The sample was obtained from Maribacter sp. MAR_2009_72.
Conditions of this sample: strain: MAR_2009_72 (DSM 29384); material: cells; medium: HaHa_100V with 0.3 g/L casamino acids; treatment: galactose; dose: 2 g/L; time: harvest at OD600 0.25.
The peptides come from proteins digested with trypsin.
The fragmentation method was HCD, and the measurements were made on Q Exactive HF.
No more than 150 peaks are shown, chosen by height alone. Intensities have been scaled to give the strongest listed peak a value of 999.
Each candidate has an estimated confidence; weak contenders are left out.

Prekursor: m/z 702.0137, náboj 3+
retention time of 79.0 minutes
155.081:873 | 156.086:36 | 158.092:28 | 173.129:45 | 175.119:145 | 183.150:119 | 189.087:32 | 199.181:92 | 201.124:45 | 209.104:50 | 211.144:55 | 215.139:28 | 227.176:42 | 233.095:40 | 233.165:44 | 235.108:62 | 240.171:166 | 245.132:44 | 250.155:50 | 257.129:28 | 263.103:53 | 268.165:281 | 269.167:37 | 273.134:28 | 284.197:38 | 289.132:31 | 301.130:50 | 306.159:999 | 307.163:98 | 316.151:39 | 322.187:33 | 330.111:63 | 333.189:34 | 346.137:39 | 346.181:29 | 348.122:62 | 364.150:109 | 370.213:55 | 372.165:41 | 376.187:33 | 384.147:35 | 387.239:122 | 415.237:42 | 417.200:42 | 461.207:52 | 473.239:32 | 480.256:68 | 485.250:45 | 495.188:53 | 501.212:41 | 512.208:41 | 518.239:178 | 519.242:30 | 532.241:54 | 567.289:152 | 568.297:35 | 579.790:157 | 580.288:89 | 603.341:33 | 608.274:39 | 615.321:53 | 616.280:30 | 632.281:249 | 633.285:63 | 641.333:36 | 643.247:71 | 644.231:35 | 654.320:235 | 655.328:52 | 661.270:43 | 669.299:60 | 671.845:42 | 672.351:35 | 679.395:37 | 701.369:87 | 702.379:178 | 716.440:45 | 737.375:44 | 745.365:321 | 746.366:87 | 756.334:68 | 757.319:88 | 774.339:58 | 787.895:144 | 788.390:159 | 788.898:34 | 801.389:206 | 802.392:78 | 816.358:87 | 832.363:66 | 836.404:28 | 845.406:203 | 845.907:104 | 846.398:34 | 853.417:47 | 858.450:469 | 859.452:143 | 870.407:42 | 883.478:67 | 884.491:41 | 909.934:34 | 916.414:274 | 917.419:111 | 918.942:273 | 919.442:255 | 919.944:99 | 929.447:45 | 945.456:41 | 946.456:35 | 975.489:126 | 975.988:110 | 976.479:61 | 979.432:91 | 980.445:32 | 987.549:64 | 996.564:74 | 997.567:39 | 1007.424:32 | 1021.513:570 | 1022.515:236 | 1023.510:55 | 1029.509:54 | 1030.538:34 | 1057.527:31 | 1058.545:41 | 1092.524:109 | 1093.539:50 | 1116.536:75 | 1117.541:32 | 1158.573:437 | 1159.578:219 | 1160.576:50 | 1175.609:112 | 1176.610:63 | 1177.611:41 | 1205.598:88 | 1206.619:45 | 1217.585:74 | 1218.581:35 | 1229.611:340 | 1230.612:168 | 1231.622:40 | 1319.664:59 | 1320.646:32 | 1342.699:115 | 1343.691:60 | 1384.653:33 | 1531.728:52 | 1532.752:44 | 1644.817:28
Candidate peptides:
1. GPLFDTMLAHYLINPDMR | 0.99
Calculated monoisotopic mass: 2103.0282 Da | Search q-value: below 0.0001 | Source protein: DNA polymerase I (polA, A0ABY0USH3) | Residues whose order the peaks leave open: G1-P2, P15-D16
What each peak is: b2 at 155.081; b2 M+1 at 156.086; y1-NH3 at 158.092; y1 at 175.119; int PL-CO at 183.150; int LI-CO at 199.181; int AH at 209.104; int PL at 211.144; int LI at 227.176; int TM at 233.095; int FD-CO at 235.108; a3 at 240.171; int ML at 245.132; b3-H2O at 250.155; int FD at 263.103; b3 at 268.165; b3 M+1 at 269.167; int HY-CO at 273.134; y2-NH3 at 289.132; int HY at 301.130; y2 at 306.159; y2 M+1 at 307.163; int LAH at 322.187; int DTM-H2O at 330.111; int FDT-H2O at 346.137; int TML at 346.181; int DTM at 348.122; int FDT at 364.150; int AHY at 372.165; int LFD at 376.187; a4 at 387.239; b4 at 415.237; int DTML at 461.207; int PLFD at 473.239; int LAHY at 485.250; int FDTM at 495.188; y4-NH3 at 501.212; y4 at 518.239; y4 M+1 at 519.242; y9²⁺ at 579.790; y9²⁺ M+1 at 580.288; y5 at 632.281; y5 M+1 at 633.285; y11²⁺ at 671.845; y11²⁺ M+1 at 672.351; y12²⁺ at 737.375; y6 at 745.365; y6 M+1 at 746.366; y13²⁺ at 787.895; y13²⁺ M+1 at 788.390; y13²⁺ M+2 at 788.898; y14-H2O²⁺ at 836.404; y14²⁺ at 845.406; y14²⁺ M+1 at 845.907; y7 at 858.450; y7 M+1 at 859.452; y15-H2O²⁺ at 909.934; y15²⁺ at 918.942; y15²⁺ M+1 at 919.442; y15²⁺ M+2 at 919.944; y16²⁺ at 975.489; y16²⁺ M+1 at 975.988; y8 at 1021.513; y8 M+1 at 1022.515; y8 M+2 at 1023.510; y9 at 1158.573; y9 M+1 at 1159.578; y9 M+2 at 1160.576; y10 at 1229.611; y10 M+1 at 1230.612; y10 M+2 at 1231.622; y11 at 1342.699; y11 M+1 at 1343.691